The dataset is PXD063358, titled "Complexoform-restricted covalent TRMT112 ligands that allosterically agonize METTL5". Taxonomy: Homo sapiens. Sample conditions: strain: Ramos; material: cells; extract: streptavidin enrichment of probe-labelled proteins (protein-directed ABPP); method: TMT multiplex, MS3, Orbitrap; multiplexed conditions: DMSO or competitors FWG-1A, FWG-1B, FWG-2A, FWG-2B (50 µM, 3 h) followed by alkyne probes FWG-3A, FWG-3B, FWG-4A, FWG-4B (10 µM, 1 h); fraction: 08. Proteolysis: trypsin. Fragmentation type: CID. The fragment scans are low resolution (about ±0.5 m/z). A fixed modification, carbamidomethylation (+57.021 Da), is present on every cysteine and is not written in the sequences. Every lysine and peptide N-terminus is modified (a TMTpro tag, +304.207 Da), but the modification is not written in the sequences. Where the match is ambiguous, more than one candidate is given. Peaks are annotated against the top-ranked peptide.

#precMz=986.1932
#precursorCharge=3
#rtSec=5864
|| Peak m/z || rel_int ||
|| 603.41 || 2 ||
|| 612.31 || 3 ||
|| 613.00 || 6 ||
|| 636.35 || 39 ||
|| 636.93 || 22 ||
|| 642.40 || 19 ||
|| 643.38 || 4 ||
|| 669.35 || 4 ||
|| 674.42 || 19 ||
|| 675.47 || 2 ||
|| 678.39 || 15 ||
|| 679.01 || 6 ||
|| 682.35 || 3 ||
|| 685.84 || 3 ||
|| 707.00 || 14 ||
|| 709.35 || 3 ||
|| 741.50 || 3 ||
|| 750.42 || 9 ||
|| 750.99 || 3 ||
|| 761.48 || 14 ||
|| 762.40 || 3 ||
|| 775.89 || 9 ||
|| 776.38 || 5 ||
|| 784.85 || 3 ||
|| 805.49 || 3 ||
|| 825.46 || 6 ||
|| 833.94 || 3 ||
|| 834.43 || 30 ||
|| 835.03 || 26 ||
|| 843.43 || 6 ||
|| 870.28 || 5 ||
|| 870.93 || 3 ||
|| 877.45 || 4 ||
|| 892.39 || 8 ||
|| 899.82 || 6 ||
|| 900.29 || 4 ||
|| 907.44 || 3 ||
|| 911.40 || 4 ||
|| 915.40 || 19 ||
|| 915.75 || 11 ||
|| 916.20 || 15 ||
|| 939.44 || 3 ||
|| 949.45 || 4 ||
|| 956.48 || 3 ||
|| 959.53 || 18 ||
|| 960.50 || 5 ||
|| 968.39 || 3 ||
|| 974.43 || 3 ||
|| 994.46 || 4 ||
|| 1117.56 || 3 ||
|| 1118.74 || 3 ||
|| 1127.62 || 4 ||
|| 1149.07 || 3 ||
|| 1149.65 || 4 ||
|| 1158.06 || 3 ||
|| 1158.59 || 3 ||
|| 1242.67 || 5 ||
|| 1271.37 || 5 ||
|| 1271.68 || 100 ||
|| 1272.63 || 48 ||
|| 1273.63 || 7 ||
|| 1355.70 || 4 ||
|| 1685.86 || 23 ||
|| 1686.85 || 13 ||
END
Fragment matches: y12 at 1271.68; y12 iso1 at 1272.63; y12^2+ at 636.35; b15-H2O^2+ at 834.43; b15 at 1685.86; y18^2+ at 915.40; y6 at 642.40; b4 at 674.42; b7 at 959.53; b11^2+ at 678.39; b12^2+ at 707.00; b5 at 761.48; b15 iso1 at 1686.85; b13^2+ at 750.42; b15^2+ at 843.43; b7 iso1 at 960.50; b10 at 1242.67; b11 at 1355.70; y6 iso1 at 643.38; b9 at 1127.62; b21-H2O^2+ at 1149.07; y7 at 805.49; b21^2+ at 1158.06; y13^2+ at 685.84; b13-H2O^2+ at 741.50; b5 iso1 at 762.40; y10 at 1117.56; b3 at 603.41; b4 iso1 at 675.47
Best match: ANLASPTPADIGSSVPGPQSYPIVTGR [near certain, 99%]
Formula: C124[13C]7H211N33[15N]2O42; Protein: Paired box protein Pax-5 (PAX5, Q02548); Protein's organism: Homo sapiens; Residues the ladder does not order: A1-L3, P6-T7, P8-A9, P16-G17, P18-S20, P22-R27